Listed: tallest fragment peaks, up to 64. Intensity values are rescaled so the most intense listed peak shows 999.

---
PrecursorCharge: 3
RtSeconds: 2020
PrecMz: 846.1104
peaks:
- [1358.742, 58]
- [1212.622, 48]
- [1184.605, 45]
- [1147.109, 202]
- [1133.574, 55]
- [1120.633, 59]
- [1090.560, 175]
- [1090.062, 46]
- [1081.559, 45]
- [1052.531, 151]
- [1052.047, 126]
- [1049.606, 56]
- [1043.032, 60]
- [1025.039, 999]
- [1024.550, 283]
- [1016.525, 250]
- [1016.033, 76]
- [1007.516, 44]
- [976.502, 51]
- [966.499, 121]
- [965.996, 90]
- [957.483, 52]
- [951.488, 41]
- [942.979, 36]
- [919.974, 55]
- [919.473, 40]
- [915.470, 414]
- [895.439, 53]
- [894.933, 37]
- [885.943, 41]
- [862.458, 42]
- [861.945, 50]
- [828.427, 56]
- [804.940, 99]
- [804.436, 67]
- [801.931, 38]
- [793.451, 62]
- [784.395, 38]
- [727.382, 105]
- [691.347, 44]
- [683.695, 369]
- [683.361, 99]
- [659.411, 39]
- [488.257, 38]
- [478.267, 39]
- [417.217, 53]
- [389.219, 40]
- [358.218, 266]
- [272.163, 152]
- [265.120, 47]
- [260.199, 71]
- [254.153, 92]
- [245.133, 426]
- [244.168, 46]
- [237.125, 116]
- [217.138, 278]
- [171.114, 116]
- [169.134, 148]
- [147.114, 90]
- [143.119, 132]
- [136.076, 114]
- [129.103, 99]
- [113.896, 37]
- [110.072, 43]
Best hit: LMLMPLDDHLVHRGDGVFETLK (confidence 0.90)
Molecular formula: C113H182N30O32S2
Monoisotopic mass: 2535.2978 Da
Precursor mass error: +4.6 ppm
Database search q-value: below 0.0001
Interpreted peaks: {"245.13": "b2", "1024.55": "y18^2+", "217.14": "a2", "358.22": "b3", "129.10": "y1-18", "804.94": "y14^2+ iso1", "147.11": "y1", "1016.03": "y18-17^2+", "260.20": "y2", "804.44": "y14^2+", "793.45": "y7", "919.97": "y16^2+ iso1", "1090.06": "y19^2+", "691.35": "int PLDDHL", "110.07": "imm. H", "919.47": "y16^2+"}

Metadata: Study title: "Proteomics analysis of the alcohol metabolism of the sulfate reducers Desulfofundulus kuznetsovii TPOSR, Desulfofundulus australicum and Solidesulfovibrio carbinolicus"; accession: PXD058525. The sample: material: cells; genotype: wild type; treatment: electron donor: methanol; dose: 20 mM; medium: sulfate basal medium with cobalt and vitamin B12; time: mid-exponential phase. The protease used was trypsin. Acquisition details: instrument Orbitrap Exploris 480, fragmentation HCD.